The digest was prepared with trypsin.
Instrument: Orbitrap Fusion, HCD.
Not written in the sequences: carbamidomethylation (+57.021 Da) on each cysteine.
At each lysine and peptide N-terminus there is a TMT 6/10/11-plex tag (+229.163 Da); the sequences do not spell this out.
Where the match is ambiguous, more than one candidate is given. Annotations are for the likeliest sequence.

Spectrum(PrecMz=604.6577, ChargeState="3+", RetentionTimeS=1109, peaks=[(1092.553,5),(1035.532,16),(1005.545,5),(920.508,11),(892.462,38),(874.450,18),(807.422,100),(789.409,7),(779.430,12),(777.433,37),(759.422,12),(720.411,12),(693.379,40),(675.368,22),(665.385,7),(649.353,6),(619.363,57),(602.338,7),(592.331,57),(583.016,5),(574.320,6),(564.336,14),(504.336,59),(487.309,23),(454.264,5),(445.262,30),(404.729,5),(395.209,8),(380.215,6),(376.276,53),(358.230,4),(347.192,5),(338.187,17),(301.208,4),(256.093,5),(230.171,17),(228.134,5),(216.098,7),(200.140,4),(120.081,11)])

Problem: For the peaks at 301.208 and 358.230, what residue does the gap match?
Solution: Between the peaks lies a gap of 57.022, matching glycine (G), for which the residue mass is 57.021.

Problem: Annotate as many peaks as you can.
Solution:
imm F 120.081
internal NL-CO 200.140
internal TN 216.098
internal NL 228.134
tag ion 230.171
b1 301.208
b2 358.230
y1 376.276
y5-H2O^2 380.215
b3 445.262
y2-NH3 487.309
y2 504.336
a4 564.336
b4-H2O 574.320
b4 592.331
y3-NH3 602.338
y3 619.363
a5 665.385
b5-H2O 675.368
b5 693.379
y4 720.411
y5-H2O 759.422
y5 777.433
a6 779.430
b6-H2O 789.409
b6 807.422
y6-H2O 874.450
y6 892.462
b7 920.508
y7 1005.545
b8 1035.532
b9 1092.553

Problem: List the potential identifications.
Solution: AGSFTNLDGTDQK
Confidence in the match: near certain, 99%
Other possibilities: none

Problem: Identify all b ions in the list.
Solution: b1, b2, b3, b4, b5, b6, b7, b8 and b9.

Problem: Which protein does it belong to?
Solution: Kelch repeat protein (CHLRE_03g192350v5, A8IWE8), residues 10 to 22.

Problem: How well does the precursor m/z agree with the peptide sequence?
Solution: theoretical_mz=604.6562; error=+2.5 ppm.